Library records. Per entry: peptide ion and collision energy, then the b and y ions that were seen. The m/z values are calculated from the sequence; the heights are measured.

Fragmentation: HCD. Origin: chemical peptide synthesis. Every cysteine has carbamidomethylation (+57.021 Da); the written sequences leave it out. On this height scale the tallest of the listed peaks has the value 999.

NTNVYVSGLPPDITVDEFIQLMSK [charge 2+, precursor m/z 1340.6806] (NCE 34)
147.113 (64) = y1
216.098 (999) = b2
234.145 (224) = y2
330.141 (500) = b3
365.185 (113) = y3
429.209 (790) = b4
478.269 (142) = y4
592.273 (186) = b5
606.328 (214) = y5
691.341 (101) = b6
719.412 (116) = y6
835.394 (62) = b8
866.480 (135) = y7
948.479 (85) = b9
995.514 (172) = y18²⁺
995.523 (172) = y8
1110.550 (213) = y9
1257.611 (82) = b12
1310.666 (50) = y11
1423.750 (92) = y12
1538.777 (52) = y13
1635.830 (68) = y14
1732.883 (629) = y15

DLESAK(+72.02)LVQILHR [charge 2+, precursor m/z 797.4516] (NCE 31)
175.119 (999) = y1
229.118 (629) = b2
312.178 (719) = y2
425.262 (417) = y3
516.230 (186) = b5
538.346 (306) = y4
539.840 (88) = y8²⁺
575.359 (62) = y9²⁺
585.324 (46) = b10²⁺
641.866 (139) = b11²⁺
716.346 (117) = b6
765.473 (430) = y6
829.430 (11) = b7
878.557 (274) = y7
1078.673 (74) = y8
1149.710 (120) = y9
1169.641 (20) = b10
1236.742 (552) = y10
1365.785 (28) = y11

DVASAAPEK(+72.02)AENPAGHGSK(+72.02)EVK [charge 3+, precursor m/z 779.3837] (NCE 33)
147.113 (178) = y1
215.103 (716) = b2
246.181 (153) = y2
286.140 (359) = b3
373.172 (82) = b4
375.224 (45) = y3
444.209 (98) = b5
515.246 (84) = b6
541.285 (67) = y10²⁺
575.340 (34) = y4
628.294 (43) = b12²⁺
662.828 (30) = y12²⁺
698.347 (69) = y13²⁺
719.393 (266) = y6
741.341 (167) = b8
798.405 (172) = y14²⁺
856.452 (122) = y7
862.926 (83) = y15²⁺
911.453 (999) = y16²⁺
913.474 (270) = y8
946.971 (229) = y17²⁺
982.490 (47) = y18²⁺
984.511 (98) = y9
1026.006 (95) = y19²⁺
1061.524 (75) = y20²⁺
1081.564 (659) = y10
1195.607 (232) = y11
1324.649 (174) = y12
1395.686 (209) = y13
1595.802 (44) = y14

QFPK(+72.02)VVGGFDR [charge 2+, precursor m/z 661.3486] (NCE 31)
175.119 (294) = y1
276.132 (149) = y5²⁺
276.134 (149) = b2
290.146 (2) = y2
325.666 (2) = y6²⁺
373.187 (85) = b3
437.214 (43) = y3
494.236 (56) = y4
523.785 (999) = y9²⁺
551.257 (338) = y5
573.303 (20) = b4
597.319 (77) = y10²⁺
650.326 (291) = y6
749.394 (360) = y7
949.510 (151) = y8
1032.551 (21) = b9
1046.563 (913) = y9
1193.631 (26) = y10

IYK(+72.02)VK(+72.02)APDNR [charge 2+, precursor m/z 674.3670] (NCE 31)
175.119 (542) = y1
277.155 (116) = b2
289.162 (544) = y2
386.701 (32) = y6²⁺
404.189 (29) = y3
436.235 (39) = y7²⁺
477.271 (731) = b3
501.242 (469) = y4
536.293 (153) = y8²⁺
572.279 (563) = y5
576.339 (59) = b4
617.825 (31) = y9²⁺
772.395 (999) = y6
776.455 (7) = b5
871.463 (929) = y7
1071.579 (446) = y8
1173.615 (3) = b9
1234.643 (55) = y9

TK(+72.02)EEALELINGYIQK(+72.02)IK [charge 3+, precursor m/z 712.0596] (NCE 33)
147.113 (239) = y1
260.197 (129) = y2
302.171 (275) = b2
372.692 (43) = b6²⁺
431.214 (196) = b3
437.214 (68) = b7²⁺
460.313 (370) = y3
560.256 (164) = b4
588.372 (448) = y4
607.319 (18) = b10²⁺
631.293 (385) = b5
635.830 (58) = b11²⁺
701.456 (613) = y5
744.377 (408) = b6
864.519 (214) = y6
873.420 (844) = b7
921.540 (677) = y7
986.504 (258) = b8
1035.583 (999) = y8
1099.588 (22) = b9
1148.667 (150) = y9
1261.751 (23) = y10
1270.652 (21) = b11

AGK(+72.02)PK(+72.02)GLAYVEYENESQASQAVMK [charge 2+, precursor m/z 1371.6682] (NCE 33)
147.113 (231) = y1
278.153 (399) = y2
329.182 (999) = b3
377.222 (179) = y3
426.235 (268) = b4
448.259 (389) = y4
626.351 (268) = b5
663.349 (662) = y6
683.372 (261) = b6
734.387 (332) = y7
796.456 (318) = b7
867.493 (260) = b8
949.477 (579) = y9
1030.557 (196) = b9
1192.563 (274) = y11
1207.581 (317) = y21²⁺
1321.605 (272) = y12
1484.669 (600) = y13
1613.711 (451) = y14
1712.780 (396) = y15
1875.843 (242) = y16

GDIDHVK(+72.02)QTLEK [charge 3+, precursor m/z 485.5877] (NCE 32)
147.113 (563) = y1
173.056 (690) = b2
245.647 (5) = y4²⁺
269.616 (4) = b5²⁺
276.155 (294) = y2
286.140 (42) = b3
309.676 (14) = y5²⁺
389.239 (188) = y3
401.167 (8) = b4
409.735 (33) = y6²⁺
419.209 (56) = b7²⁺
459.269 (33) = y7²⁺
483.238 (15) = b8²⁺
490.287 (324) = y4
527.798 (640) = y8²⁺
533.762 (19) = b9²⁺
538.226 (68) = b5
585.312 (993) = y9²⁺
590.304 (60) = b10²⁺
618.346 (246) = y5
637.294 (137) = b6
641.854 (999) = y10²⁺
699.367 (103) = y11²⁺
818.462 (444) = y6
837.410 (66) = b7
917.530 (291) = y7
965.469 (7) = b8
1054.589 (47) = y8
1066.516 (9) = b9
1169.616 (7) = y9

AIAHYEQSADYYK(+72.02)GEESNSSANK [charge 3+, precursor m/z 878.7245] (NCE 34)
147.113 (90) = y1
185.128 (55) = b2
261.156 (170) = y2
332.193 (154) = y3
393.224 (138) = b4
419.225 (169) = y4
450.714 (46) = b8²⁺
506.257 (126) = y5
543.746 (77) = b10²⁺
556.288 (108) = b5
611.781 (80) = y11²⁺
620.300 (89) = y6
685.330 (165) = b6
707.332 (249) = y7
813.389 (256) = b7
900.421 (144) = b8
965.417 (156) = y9
971.458 (61) = b9
1022.439 (999) = y10
1086.485 (695) = b10
1222.555 (293) = y11
1249.548 (433) = b11
1385.618 (132) = y12
1412.612 (239) = b12

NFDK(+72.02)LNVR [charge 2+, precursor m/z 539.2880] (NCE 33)
175.119 (222) = y1
262.119 (127) = b2
274.187 (75) = y2
351.219 (27) = y5²⁺
377.146 (52) = b3
388.230 (257) = y3
482.267 (19) = y7²⁺
501.314 (297) = y4
701.430 (413) = y5
816.457 (999) = y6
963.526 (71) = y7

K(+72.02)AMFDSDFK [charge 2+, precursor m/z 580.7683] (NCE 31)
147.113 (583) = y1
272.160 (926) = b2
294.181 (682) = y2
403.201 (712) = b3
409.208 (89) = y3
445.192 (64) = y7²⁺
496.240 (328) = y4
611.267 (259) = y5
665.296 (73) = b5
752.328 (14) = b6
758.336 (410) = y6
867.355 (48) = b7
889.376 (999) = y7
960.413 (484) = y8

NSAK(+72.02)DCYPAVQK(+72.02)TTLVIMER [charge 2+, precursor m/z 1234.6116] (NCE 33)
175.119 (201) = y1
202.082 (71) = b2
273.119 (55) = b3
435.202 (116) = y3
548.286 (152) = y4
647.354 (116) = y5
760.439 (63) = y6
861.486 (94) = y7
960.972 (50) = b16²⁺
962.534 (79) = y8
1162.650 (171) = y9
1290.709 (297) = y10
1389.777 (71) = y11
1557.867 (999) = y13
1720.930 (101) = y14